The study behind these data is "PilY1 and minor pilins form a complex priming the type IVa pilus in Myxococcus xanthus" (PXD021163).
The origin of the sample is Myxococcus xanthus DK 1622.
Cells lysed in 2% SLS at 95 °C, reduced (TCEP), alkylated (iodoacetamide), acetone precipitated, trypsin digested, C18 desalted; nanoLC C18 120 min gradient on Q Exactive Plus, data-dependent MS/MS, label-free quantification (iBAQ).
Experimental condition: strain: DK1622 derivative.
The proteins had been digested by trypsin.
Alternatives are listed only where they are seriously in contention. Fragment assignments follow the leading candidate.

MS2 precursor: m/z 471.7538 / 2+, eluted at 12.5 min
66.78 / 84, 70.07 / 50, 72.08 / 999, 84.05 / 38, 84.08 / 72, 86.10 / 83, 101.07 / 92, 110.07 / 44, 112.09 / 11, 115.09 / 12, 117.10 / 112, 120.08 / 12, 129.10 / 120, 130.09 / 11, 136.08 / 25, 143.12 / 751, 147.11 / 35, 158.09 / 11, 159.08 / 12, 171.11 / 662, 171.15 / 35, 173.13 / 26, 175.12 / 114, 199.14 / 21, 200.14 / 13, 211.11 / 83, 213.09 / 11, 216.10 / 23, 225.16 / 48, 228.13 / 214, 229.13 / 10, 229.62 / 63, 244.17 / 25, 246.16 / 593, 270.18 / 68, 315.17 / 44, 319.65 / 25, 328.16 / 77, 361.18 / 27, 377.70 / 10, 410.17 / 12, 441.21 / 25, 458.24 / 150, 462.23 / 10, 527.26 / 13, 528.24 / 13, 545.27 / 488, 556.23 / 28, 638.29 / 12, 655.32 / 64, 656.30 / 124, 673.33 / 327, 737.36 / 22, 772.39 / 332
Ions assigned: 70.07 (P immonium), 72.08 (V immonium), 84.05 (Q-NH3 immonium), 101.07 (Q immonium), 112.09 (R-NH3 immonium), 143.12 (a2+), 158.09 (y1-NH3+), 171.11 (b2+), 171.15 (VV-CO internal), 175.12 (y1+), 199.14 (VV internal), 200.14 (VQ-CO internal), 213.09 (PD internal), 216.10 (QS internal), 228.13 (VQ internal), 229.13 (y2-NH3+), 229.62 (y4++), 246.16 (y2+), 270.18 (b3+), 315.17 (VQS internal), 328.16 (y6-H2O++), 361.18 (y3+), 377.70 (y7-H2O++), 441.21 (y4-NH3+), 458.24 (y4+), 527.26 (y5-H2O+), 528.24 (y5-NH3+), 545.27 (y5+), 655.32 (y6-H2O+), 656.30 (y6-NH3+), 673.33 (y6+), 772.39 (y7+)
Peptide call: AVVQSPDAR
Confidence: 99%
Mass error: +0.0 ppm
Matched intensity: 86%
Backbone bonds with an ion: 7 of 8
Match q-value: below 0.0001
Protein match: Valine--tRNA ligase (valS, Q1D3Z2)
Measured neutral mass: 941.493 Da